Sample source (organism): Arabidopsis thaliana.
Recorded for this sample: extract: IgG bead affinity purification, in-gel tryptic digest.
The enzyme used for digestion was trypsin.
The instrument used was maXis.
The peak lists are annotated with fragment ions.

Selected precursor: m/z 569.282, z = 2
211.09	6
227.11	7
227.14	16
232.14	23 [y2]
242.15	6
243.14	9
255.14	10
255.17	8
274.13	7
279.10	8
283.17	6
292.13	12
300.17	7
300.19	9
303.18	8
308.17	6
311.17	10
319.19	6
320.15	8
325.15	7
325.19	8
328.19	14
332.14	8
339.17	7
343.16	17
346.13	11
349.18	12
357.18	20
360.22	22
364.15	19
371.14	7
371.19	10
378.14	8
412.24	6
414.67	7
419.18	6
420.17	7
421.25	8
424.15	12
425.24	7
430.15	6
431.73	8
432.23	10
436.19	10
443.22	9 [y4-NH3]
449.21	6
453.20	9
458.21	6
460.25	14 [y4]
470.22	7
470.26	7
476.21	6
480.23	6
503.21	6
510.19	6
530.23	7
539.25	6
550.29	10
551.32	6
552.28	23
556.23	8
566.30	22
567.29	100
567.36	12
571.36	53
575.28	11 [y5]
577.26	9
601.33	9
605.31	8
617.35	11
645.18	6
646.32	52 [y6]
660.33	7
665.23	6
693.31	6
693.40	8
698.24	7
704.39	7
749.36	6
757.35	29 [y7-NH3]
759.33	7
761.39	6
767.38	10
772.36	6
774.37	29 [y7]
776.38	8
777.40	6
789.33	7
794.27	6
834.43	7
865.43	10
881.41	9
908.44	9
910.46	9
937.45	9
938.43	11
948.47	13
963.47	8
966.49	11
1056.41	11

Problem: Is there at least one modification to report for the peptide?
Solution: No.

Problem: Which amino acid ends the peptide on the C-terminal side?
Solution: R (arginine).

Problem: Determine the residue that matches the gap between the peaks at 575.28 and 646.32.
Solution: Gap of 71.04 observed, consistent with residue mass 71.04 for alanine (A).

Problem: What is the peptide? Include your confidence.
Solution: SLYQADIDGR
P(correct): 0.99

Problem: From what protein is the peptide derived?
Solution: T23E23.10 (Q9LRA0), residues 461 to 470; the same sequence is also encoded elsewhere (other genes: 11).

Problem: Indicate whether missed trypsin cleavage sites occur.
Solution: None were missed.